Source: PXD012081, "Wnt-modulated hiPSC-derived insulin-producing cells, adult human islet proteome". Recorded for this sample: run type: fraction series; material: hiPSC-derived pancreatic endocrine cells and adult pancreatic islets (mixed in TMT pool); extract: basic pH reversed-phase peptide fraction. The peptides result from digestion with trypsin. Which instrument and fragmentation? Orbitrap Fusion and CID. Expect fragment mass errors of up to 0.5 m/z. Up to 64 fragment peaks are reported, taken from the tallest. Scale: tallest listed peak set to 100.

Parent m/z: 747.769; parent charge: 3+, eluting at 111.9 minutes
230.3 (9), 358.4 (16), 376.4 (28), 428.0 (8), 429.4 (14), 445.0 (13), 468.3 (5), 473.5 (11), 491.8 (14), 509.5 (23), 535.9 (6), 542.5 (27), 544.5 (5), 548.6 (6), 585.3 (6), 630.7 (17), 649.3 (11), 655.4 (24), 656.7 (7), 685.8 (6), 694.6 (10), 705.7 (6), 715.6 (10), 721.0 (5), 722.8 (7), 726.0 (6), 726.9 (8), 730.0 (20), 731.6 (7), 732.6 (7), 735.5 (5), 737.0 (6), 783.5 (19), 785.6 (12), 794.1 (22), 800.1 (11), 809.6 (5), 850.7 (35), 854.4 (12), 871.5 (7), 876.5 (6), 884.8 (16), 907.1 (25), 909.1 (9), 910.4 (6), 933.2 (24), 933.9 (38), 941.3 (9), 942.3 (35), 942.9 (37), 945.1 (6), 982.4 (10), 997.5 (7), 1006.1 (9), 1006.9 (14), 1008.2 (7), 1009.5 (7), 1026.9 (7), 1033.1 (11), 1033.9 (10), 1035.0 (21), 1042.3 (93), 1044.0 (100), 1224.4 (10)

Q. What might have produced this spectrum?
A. {"(tmt)-QALLQAQLEEQLRDK(tmt)": "99%"}

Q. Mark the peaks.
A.
m/z 933.9: b14++
m/z 942.9: y14++
m/z 850.7: y12++
m/z 376.4: y1+
m/z 542.5: b3+
m/z 907.1: y13++
m/z 655.4: b4+
m/z 509.5: y6++
m/z 794.1: y11++
m/z 730.0: y10++
m/z 783.5: b5+
m/z 630.7: y8++
m/z 358.4: b1+
m/z 429.4: b2+
m/z 491.8: b7++
m/z 445.0: y5++
m/z 473.5: y2-H2O+
m/z 694.6: y9++
m/z 732.6: b11-H2O++
m/z 548.6: b8++
m/z 721.0: y10-H2O++

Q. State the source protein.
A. Rootletin (CROCC, Q5TZA2), residues 360 to 374.

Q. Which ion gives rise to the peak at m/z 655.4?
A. You are looking at b4+ at m/z 655.4, which corresponds to the first 4 residues (QALL), charge 1+.